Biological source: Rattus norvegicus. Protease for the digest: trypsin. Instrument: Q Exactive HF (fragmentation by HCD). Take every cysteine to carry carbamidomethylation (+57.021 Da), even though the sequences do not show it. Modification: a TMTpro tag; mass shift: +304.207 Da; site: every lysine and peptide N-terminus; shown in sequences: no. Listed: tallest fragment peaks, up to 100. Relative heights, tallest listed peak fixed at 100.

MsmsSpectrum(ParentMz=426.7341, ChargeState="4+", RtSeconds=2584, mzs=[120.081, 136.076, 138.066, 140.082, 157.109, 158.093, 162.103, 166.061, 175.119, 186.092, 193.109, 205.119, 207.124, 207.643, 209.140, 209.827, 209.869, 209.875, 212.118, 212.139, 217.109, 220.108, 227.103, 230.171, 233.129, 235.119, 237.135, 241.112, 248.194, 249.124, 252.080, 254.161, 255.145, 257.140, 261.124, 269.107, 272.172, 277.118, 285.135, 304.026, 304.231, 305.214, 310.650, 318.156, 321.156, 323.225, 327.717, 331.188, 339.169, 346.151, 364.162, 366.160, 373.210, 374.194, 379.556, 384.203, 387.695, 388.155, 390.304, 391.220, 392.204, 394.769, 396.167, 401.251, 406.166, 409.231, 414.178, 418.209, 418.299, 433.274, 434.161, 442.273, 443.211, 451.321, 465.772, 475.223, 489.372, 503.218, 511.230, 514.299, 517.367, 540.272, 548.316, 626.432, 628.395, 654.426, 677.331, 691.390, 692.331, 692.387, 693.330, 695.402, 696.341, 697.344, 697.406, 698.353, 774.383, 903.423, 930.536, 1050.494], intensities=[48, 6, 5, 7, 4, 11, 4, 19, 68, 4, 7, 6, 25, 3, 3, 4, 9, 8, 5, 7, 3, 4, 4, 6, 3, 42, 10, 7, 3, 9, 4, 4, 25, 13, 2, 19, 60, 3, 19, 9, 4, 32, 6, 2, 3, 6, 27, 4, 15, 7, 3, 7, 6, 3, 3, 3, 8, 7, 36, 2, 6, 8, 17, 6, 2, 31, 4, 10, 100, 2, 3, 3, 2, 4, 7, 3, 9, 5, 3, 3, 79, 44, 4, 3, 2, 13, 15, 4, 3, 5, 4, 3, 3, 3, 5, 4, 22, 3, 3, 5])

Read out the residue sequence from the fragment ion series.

From precursor m/z 426.7341 and charge 4+, the neutral mass comes to 1702.907 Da.

Start at 19.018 (water plus a proton) and follow the y series from the C-terminus:
y1 175.119: +156.101 = R
y2 272.172: +97.053 = P
y3 409.231: +137.059 = H
y4 540.272: +131.041 = M
y5 677.331: +137.059 = H
y6 774.383: +97.052 = P
y7 903.423: +129.040 = E
y8 1050.494: +147.071 = F
MH+ - last y ion: 653.42 = an open gap

b ladder, read from the N-terminal end, beginning with a proton (1.007):
b1 418.299: +417.292 = L/I with the terminal +304.21
b2 517.367: +99.068 = V
b3 654.426: +137.059 = H
b5 930.536: +276.110 = a gap that may be E + F (this step gives no order)

The match is the peptide LVHFEPHMHPR. Its calculated mass is 1702.905 Da. Telling L from I takes more than these masses.

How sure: 99%
Peak labels:
- F immonium, 120.081
- y1-H2O, 157.109
- y1-NH3, 158.093
- y1, 175.119
- y3^2, 205.119
- int(PH-CO), 207.124
- int(VH-CO), 209.140
- int(EP), 227.103
- int(PH), 235.119
- int(VH), 237.135
- int(HM-CO), 241.112
- int(FE-CO), 249.124
- y2-H2O, 254.161
- y2-NH3, 255.145
- int(HF-CO), 257.140
- int(HM), 269.107
- y2, 272.172
- int(FE), 277.118
- int(HF), 285.135
- whole tag, 305.214
- b3^2, 327.717
- y5^2, 339.169
- int(EPH-H2O), 346.151
- int(EPH), 364.162
- int(PHM), 366.160
- int(VHF), 384.203
- y6^2, 387.695
- a1, 390.304
- y3-H2O, 391.220
- y3-NH3, 392.204
- int(HFE-H2O), 396.167
- b4^2, 401.251
- int(HMH), 406.166
- y3, 409.231
- int(HFE), 414.178
- b1, 418.299
- y7-H2O^2, 443.211
- b5^2, 465.772
- a2, 489.372
- int(PHMH), 503.218
- int(HFEP), 511.230
- b6^2, 514.299
- b2, 517.367
- y4, 540.272
- a3, 626.432
- b3, 654.426
- y5, 677.331
- y6, 774.383
- y7, 903.423
- b5, 930.536
- y8, 1050.494